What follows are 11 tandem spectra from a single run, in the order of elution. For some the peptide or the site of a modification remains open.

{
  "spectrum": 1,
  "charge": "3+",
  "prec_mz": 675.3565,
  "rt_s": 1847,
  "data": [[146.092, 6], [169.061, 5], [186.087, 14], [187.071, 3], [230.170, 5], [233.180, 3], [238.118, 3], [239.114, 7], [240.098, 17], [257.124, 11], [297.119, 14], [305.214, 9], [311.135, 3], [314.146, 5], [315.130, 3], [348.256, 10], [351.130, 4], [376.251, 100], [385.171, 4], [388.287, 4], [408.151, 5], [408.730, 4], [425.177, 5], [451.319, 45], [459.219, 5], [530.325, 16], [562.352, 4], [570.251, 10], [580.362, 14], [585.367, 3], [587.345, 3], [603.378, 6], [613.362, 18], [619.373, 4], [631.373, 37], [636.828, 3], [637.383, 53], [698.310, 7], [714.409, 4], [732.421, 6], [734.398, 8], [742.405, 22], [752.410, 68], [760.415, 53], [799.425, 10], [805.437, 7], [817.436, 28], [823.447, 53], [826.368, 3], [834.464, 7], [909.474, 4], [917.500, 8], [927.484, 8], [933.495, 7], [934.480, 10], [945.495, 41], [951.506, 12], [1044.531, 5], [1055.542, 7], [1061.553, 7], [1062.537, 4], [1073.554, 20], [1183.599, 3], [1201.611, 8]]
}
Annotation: internal EG-18 at 169.061, internal GQ at 186.087, internal EG at 187.071, internal QQ at 257.124, internal EGQ-18 at 297.119, tag ion at 305.214, internal GQQ at 314.146, internal EGQ at 315.130, a(1) at 348.256, b(1) at 376.251, internal PGTE at 385.171, y(1) at 451.319, b(3) at 530.325, y(2)-18 at 562.352, internal PGTEGQ at 570.251, y(2) at 580.362, a(4) at 603.378, b(4)-18 at 613.362, y(3)-18 at 619.373, b(4) at 631.373, y(3) at 637.383, a(5) at 732.421, y(4)-18 at 734.398, b(5)-18 at 742.405, y(4) at 752.410, b(5) at 760.415, b(6)-18 at 799.425, y(5)-18 at 805.437, b(6) at 817.436, y(5) at 823.447, a(7) at 917.500, b(7)-18 at 927.484, y(6)-18 at 933.495, y(6)-17 at 934.480, b(7) at 945.495, y(6) at 951.506, b(8)-18 at 1055.542, y(7)-18 at 1061.553, y(7)-17 at 1062.537, b(8) at 1073.554, b(9)-18 at 1183.599, b(9) at 1201.611
Putative peptide: [TMTpro]-APGTEGQQQAN[Deamidated]GEK[TMTpro]
Chance of being right: 0.99
Mass error: +0.5 ppm
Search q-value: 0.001

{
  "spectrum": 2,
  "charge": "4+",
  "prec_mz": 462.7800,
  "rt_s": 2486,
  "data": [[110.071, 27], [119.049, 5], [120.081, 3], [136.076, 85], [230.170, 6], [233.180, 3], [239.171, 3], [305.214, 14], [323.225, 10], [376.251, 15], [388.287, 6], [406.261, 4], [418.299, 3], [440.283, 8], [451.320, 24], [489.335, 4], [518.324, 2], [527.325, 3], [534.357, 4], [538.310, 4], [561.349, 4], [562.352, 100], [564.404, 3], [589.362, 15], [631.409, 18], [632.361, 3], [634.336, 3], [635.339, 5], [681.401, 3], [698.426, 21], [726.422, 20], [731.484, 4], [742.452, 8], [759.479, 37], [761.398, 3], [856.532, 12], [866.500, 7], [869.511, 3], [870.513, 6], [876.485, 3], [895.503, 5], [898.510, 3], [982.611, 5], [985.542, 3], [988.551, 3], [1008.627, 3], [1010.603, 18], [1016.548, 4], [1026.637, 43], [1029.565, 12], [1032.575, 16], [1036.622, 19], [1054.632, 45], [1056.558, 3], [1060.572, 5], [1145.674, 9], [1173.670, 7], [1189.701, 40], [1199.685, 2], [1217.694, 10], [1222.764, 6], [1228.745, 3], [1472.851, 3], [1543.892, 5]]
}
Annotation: imm. Y at 136.076, tag ion at 305.214, b(1) at 376.251, y(1) at 451.320, b(2) at 489.335, y(2) at 534.357, y(3) at 631.409, a(4) at 731.484, b(4)-17 at 742.452, b(4) at 759.479, b(5) at 856.532, a(7) at 1026.637, b(7)-18 at 1036.622, b(7) at 1054.632, a(8) at 1189.701, b(8)-18 at 1199.685, b(8) at 1217.694, y(10) at 1472.851
Putative peptide: [TMTpro]-ALNRPPTYPT[Dehydrated]K[TMTpro]
Chance of being right: 0.90
Mass error: -0.3 ppm
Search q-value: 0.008

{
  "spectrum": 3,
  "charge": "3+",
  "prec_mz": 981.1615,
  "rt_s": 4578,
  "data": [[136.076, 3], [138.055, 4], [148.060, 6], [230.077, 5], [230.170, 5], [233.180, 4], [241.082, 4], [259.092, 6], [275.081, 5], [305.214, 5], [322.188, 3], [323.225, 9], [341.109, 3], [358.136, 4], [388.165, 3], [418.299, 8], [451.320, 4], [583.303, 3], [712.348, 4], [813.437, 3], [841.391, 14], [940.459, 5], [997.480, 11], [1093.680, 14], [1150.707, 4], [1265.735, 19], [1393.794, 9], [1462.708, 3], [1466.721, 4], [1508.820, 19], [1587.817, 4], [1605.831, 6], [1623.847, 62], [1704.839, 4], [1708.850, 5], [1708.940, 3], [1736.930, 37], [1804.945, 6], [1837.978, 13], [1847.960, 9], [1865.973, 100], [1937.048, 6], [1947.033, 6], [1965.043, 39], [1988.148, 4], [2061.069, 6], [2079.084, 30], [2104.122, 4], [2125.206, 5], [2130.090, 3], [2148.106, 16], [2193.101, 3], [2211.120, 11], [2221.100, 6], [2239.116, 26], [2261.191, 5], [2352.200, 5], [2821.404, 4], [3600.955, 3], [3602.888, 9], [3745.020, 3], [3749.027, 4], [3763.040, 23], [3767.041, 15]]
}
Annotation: internal N[Deamidated]N at 230.077, internal NC[Carbamidomethyl] at 275.081, tag ion at 305.214, internal QN[Deamidated]N at 358.136, internal NC[Carbamidomethyl]L at 388.165, b(1) at 418.299, b(5) at 1093.680, b(6) at 1150.707, b(7) at 1265.735, b(8) at 1393.794, b(9) at 1508.820, b(10)-18 at 1605.831, b(10) at 1623.847, a(11) at 1708.940, b(11) at 1736.930, a(12) at 1837.978, b(12)-18 at 1847.960, b(12) at 1865.973, a(13) at 1937.048, b(13)-18 at 1947.033, b(13) at 1965.043, b(14)-18 at 2061.069, b(14) at 2079.084, a(15) at 2211.120, b(15)-18 at 2221.100, b(15) at 2239.116, b(16) at 2352.200
Putative peptide: [TMTpro]-LEGGK[TMTpro]GDQDDLEVNC[Carbamidomethyl]LQN[Deamidated]NLT
Chance of being right: 0.50
Close rivals: [TMTpro]-LEGGK[TMTpro]GDQDDLEVNC[Carbamidomethyl]LQNN[Deamidated]LT - 0.30; [TMTpro]-LEGGK[TMTpro]GDQDDLEVNC[Carbamidomethyl]LQ[Deamidated]NNLT - 0.10

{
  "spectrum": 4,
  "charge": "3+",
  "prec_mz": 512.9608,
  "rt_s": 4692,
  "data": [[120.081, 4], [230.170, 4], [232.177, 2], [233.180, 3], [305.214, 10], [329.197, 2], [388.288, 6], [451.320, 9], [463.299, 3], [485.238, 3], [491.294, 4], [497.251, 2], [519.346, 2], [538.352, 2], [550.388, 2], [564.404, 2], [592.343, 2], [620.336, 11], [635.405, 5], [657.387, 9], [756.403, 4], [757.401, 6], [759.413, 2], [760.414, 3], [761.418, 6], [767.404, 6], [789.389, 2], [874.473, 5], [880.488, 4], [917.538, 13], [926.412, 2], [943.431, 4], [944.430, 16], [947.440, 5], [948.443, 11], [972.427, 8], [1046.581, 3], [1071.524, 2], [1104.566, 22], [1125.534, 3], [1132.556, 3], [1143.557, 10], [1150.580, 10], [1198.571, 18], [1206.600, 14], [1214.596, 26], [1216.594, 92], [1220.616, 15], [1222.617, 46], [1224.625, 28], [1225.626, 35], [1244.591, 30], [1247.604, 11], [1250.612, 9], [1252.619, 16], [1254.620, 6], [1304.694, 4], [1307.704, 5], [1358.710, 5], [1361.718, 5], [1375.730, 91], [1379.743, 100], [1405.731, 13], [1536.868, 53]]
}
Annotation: no assignments
Putative peptide: unidentified

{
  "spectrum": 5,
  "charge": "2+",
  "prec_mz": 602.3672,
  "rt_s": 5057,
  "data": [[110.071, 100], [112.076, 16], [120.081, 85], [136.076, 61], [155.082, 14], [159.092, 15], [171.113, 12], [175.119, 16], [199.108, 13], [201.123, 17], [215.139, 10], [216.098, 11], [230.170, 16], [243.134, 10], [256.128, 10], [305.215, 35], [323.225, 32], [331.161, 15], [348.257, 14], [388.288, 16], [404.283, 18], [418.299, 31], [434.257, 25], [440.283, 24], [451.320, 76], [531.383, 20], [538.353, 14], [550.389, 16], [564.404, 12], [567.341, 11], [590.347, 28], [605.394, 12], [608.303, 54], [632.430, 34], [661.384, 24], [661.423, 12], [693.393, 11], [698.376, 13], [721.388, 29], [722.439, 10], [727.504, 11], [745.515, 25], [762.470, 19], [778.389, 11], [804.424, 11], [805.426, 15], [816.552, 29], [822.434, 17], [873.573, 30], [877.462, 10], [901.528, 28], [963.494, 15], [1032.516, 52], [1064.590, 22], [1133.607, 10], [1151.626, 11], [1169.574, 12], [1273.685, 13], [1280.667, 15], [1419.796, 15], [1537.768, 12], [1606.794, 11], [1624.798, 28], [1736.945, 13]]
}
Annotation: y(2)-18 at 216.098, tag ion at 305.215, y(3) at 331.161, b(1) at 418.299, b(2) at 531.383, b(3) at 632.430, b(4)-18 at 727.504, b(4) at 745.515, b(5) at 816.552, b(6) at 873.573
Putative peptide: [TMTpro]-IITLAGPTN
Chance of being right: 0.75

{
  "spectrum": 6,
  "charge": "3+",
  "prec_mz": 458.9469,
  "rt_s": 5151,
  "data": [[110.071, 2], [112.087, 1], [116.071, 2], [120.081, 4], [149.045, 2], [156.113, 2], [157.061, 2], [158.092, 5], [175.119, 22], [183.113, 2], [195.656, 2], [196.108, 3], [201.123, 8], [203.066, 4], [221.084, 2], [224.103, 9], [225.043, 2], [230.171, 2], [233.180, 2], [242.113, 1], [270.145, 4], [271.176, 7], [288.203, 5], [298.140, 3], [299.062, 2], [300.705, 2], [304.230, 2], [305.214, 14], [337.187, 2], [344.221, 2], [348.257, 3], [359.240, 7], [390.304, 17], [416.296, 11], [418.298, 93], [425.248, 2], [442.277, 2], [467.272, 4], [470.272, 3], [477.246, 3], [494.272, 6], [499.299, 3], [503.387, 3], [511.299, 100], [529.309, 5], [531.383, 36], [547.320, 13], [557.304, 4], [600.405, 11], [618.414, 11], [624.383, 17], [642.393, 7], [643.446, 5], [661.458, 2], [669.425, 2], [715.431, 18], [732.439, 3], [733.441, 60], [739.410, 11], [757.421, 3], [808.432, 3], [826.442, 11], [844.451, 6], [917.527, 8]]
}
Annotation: imm. R-17 at 112.087, y(1)-17 at 158.092, y(1) at 175.119, internal LS-18 at 183.113, internal LS at 201.123, internal SD at 203.066, internal ST[Dehydrated]A-18 at 224.103, internal ST[Dehydrated]A at 242.113, y(2)-17 at 271.176, y(2) at 288.203, tag ion at 305.214, y(3) at 359.240, a(1) at 390.304, b(1) at 418.298, y(4)-17 at 425.248, y(4) at 442.277, a(2) at 503.387, y(5)-18 at 511.299, y(5) at 529.309, b(2) at 531.383, b(3)-18 at 600.405, b(3) at 618.414, y(6)-18 at 624.383, y(6) at 642.393, b(4)-18 at 715.431, b(4) at 733.441, y(7)-18 at 739.410, y(7) at 757.421, y(8)-18 at 826.442, y(8) at 844.451
Putative peptide: [TMTpro]-LLSDIST[Dehydrated]ALR
Chance of being right: 0.85
Mass error: -1.0 ppm
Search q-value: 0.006

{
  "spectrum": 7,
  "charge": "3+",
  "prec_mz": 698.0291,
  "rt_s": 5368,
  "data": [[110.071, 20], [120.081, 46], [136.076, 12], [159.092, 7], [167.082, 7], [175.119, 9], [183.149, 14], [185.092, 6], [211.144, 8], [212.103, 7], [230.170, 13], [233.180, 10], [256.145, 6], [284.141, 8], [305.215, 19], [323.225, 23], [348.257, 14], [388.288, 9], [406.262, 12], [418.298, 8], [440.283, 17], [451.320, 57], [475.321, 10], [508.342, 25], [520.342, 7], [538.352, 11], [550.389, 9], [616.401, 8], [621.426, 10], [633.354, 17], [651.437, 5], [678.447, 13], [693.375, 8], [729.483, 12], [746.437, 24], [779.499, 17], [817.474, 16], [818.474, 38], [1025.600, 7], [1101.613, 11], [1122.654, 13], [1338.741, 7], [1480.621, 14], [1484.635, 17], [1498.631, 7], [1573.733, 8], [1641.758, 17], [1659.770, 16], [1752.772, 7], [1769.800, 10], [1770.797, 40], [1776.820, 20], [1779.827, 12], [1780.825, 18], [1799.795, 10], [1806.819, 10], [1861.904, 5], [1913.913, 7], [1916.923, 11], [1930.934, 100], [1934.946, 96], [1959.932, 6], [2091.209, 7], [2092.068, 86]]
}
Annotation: no assignments
Putative peptide: none found

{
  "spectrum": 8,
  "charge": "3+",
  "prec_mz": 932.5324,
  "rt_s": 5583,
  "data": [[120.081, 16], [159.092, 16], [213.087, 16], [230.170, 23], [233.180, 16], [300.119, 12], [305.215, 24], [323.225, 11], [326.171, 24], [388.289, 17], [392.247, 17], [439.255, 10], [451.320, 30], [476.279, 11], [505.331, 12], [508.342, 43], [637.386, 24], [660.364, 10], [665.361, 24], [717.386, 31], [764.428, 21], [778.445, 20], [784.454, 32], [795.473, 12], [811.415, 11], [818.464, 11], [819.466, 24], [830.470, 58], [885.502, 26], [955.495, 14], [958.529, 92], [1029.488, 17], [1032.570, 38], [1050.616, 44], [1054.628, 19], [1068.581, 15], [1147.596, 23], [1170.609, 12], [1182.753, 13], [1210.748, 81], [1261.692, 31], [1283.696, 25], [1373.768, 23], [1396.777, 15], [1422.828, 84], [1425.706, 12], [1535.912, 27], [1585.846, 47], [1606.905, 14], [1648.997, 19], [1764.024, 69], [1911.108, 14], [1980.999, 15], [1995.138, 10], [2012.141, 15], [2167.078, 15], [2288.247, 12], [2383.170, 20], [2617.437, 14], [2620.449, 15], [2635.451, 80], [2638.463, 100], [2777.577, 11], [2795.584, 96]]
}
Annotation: imm. F at 120.081, internal PD at 213.087, tag ion at 305.215, internal PDL at 326.171, b(1) at 392.247, internal PDLL at 439.255, y(1) at 451.320, b(2) at 505.331, y(2) at 508.342, y(3) at 637.386, b(3) at 665.361, y(14)(3+) at 764.428, b(4) at 778.445, y(4) at 784.454, y(5) at 885.502, y(6) at 1032.570, y(7) at 1147.596, a(5) at 1182.753, b(5) at 1210.748, y(9) at 1373.768, b(7) at 1422.828, b(8) at 1535.912, y(11) at 1585.846, b(9) at 1648.997, b(10) at 1764.024, b(11) at 1911.108, b(12) at 2012.141, b(14) at 2288.247, p at 2795.584
Putative peptide: [TMTpro]-SLC[Carbamidomethyl]LK[TMTpro]PDLLDFTFEGK[TMTpro]
Chance of being right: 0.99
Mass error: -0.3 ppm
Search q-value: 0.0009
Termini: one end was not made by the enzyme

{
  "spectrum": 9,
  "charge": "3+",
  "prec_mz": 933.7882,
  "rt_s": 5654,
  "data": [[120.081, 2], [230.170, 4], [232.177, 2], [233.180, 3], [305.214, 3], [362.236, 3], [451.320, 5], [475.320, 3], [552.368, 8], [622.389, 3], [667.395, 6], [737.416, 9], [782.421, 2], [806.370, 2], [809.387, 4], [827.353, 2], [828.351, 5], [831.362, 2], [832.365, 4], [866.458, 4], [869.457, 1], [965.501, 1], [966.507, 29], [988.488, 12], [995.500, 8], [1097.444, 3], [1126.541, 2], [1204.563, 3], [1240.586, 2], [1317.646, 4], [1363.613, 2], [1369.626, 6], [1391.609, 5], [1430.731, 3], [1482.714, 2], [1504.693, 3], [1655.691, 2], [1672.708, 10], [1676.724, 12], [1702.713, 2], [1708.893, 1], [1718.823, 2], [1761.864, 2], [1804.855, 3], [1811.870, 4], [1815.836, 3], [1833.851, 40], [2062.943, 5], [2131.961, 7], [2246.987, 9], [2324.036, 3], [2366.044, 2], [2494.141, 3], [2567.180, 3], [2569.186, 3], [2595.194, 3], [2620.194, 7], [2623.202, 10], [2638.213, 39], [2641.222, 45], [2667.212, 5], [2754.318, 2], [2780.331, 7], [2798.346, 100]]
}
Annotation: imm. F at 120.081, tag ion at 305.214, b(1) at 362.236, y(1) at 451.320, b(2) at 475.320, y(2) at 552.368, b(3) at 622.389, y(3) at 667.395, b(4) at 737.416, y(4) at 782.421, b(5) at 866.458, y(5) at 869.457, y(6) at 966.507, b(6) at 995.500, b(7) at 1126.541, y(8) at 1204.563, b(8) at 1240.586, y(9) at 1317.646, b(9) at 1369.626, y(10) at 1430.731, b(10) at 1482.714, y(13) at 1804.855, b(13)-18 at 1815.836, b(13) at 1833.851, y(15) at 2062.943
Putative peptide: [TMTpro]-GLFDEEMNEILTDPSDDTK[TMTpro] + a sodium ion in place of a proton (+21.982 Da) (site open)
Chance of being right: 0.90

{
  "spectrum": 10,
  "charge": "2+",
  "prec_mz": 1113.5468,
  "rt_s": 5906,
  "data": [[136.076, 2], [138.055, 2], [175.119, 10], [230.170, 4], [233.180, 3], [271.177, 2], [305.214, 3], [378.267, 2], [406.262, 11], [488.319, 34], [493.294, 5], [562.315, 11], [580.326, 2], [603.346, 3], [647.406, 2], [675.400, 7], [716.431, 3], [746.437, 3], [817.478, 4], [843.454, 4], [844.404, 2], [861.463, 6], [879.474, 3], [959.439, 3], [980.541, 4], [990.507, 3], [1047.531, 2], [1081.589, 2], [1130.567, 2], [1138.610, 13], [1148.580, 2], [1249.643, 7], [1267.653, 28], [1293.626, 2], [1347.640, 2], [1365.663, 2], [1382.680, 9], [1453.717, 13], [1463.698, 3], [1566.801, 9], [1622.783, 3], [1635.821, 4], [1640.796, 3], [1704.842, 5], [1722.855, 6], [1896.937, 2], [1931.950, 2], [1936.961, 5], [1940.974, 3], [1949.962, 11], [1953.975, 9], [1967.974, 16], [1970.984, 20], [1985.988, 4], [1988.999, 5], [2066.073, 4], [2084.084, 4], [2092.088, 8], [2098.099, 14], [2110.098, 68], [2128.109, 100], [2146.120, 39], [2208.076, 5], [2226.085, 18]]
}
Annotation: no assignments
Putative peptide: not identified

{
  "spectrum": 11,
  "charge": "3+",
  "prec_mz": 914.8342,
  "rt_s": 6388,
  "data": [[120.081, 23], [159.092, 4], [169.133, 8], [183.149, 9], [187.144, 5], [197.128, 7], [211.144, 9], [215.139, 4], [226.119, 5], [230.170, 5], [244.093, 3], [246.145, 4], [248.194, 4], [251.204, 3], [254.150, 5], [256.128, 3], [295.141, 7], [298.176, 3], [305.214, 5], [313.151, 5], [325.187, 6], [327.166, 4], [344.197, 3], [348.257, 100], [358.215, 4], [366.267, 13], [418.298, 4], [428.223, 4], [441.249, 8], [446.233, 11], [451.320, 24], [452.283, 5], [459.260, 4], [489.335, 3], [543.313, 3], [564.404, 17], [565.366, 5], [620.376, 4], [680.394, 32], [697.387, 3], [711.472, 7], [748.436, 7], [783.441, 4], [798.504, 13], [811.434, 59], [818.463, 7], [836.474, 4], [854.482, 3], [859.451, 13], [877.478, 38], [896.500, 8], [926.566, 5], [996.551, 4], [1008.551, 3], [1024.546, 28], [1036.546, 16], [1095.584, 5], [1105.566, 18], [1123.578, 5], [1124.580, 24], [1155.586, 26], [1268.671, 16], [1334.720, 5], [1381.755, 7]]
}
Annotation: imm. F at 120.081, a(3) at 246.145, b(3)-18 at 256.128, tag ion at 305.214, b(4)-18 at 327.166, y(1) at 451.320, y(2) at 564.404, y(3) at 711.472, y(4) at 798.504, y(5) at 926.566, y(16)-17(2+) at 996.551
Putative peptide: TATALFESPLSATVQDALQSFLK[TMTpro]
Chance of being right: 0.60

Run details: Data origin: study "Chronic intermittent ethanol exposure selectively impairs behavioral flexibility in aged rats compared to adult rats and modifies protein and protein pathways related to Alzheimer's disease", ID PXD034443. The sample was taken from Rattus norvegicus. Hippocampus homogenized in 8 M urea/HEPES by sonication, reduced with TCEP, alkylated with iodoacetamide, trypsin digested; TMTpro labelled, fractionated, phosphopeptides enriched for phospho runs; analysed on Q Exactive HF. Sample conditions: material: hippocampus; time: aged (70 weeks old at start); tmt mix: ethanol gavage and water gavage rats; fraction: 14. Protein digestion was performed with trypsin. Instrument | Q Exactive HF.